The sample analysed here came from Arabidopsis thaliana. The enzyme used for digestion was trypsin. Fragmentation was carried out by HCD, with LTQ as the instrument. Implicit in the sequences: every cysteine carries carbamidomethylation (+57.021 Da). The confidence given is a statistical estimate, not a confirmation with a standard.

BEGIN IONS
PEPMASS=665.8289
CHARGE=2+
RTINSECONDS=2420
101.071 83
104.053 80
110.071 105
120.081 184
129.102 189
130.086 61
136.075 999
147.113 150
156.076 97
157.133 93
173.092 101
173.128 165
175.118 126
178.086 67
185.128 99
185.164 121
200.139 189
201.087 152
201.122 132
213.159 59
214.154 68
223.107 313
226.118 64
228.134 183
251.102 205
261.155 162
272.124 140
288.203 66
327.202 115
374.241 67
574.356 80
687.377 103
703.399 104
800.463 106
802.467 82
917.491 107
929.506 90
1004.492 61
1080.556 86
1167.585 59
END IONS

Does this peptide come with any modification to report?
No modification to report.

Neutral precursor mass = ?
M = (m/z − 1.00728) × 2 = 1329.643 Da.

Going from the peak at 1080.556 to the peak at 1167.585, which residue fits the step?
The peaks are 87.029 apart, matching serine (S) with residue mass 87.032.

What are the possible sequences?
YSYDVESLINK
Estimated probability: 99%
Alternative assignments: none

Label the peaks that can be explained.
y1	147.113
y2	261.155
y3	374.241
y5	574.356
y6	703.399
y7	802.467
y8	917.491
y9	1080.556
y10	1167.585
b2	251.102
y1-H2O	129.102
y1-NH3	130.086
a2	223.107
internal SL-CO	173.128
internal IN-CO	200.139
internal SL	201.122
internal IN	228.134
immonium Y	136.075